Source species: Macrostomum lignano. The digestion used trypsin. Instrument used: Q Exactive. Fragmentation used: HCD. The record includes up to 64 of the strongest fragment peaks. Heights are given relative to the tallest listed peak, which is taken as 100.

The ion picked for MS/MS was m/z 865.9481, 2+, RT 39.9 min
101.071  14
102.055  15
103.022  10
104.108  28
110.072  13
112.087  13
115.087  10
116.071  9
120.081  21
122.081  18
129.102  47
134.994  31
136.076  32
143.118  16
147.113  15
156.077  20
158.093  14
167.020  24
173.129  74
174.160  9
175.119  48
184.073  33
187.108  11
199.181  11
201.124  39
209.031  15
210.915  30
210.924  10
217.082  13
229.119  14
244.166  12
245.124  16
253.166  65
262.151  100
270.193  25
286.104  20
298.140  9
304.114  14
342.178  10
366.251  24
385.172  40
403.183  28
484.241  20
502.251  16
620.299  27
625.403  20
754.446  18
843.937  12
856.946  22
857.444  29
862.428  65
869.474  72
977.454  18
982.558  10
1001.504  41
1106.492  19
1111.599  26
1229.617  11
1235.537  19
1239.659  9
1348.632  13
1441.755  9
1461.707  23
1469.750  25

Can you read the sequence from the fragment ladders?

The precursor m/z of 865.9481 at charge 2+ translates to a neutral mass of 1729.882 Da.

y series, C-terminal residue first, counted from water plus a proton (19.018):
y1 175.119: +156.101 = R
y2 262.151: +87.032 = S
y? 620.299: +358.148 = residues left unassigned
y? 862.428: +242.129 = maybe E + L/I, or K + N; order not shown
y? 977.454: +115.026 = D
y? 1106.492: +129.038 = E
y? 1235.537: +129.045 = E
y? 1348.632: +113.095 = L/I
y? 1461.707: +113.075 = L/I
Difference between MH+ and the last y ion: 269.18 = maybe L/I + R; order not shown

b series, read from the N-terminus, beginning at a proton (1.007):
b2 270.193: +269.186 = maybe L/I + R; order not shown
b? 625.403: +355.210 = residues left unassigned
b? 754.446: +129.043 = E
b? 869.474: +115.028 = D
b? 982.558: +113.084 = L/I
b? 1111.599: +129.041 = E
b? 1239.659: +128.060 = Q
b? 1469.750: +230.091 = maybe E + T, or M + V; order not shown
Delta (MH+ - H2O - last b): 243.13 = maybe D + K, or R + S; order not shown

Together the steps give [269.186]LLEEDLEQ[230.091]SR, with each open stretch written as its mass. Any L could be I.

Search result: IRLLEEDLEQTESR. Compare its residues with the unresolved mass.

- IR: calculated 269.185, observed 269.186
- TE: calculated 230.090, observed 230.091
Total: 1729.885 Da calculated, 1729.882 Da from the precursor.

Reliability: 99%
Peaks accounted for: 262.151 y2, 869.474 b7, 253.166 b2-NH3, 862.428 y7, 175.119 y1, 201.124 internal-DL-CO, 857.444 precursor-NH3^2, 620.299 y5, 1111.599 b9, 270.193 b2, 1469.750 b12, 366.251 b3-NH3, 1461.707 y12, 856.946 precursor-H2O^2, 625.403 b5, 1106.492 y9, 1235.537 y10, 754.446 b6, 977.454 y8, 245.124 y2-NH3, 102.055 imm(E), 229.119 internal-DL, 158.093 y1-NH3, 101.071 imm(Q), 112.087 imm(R-NH3), 217.082 internal-ES, 1348.632 y11, 982.558 b8, 1441.755 a12, 1239.659 b10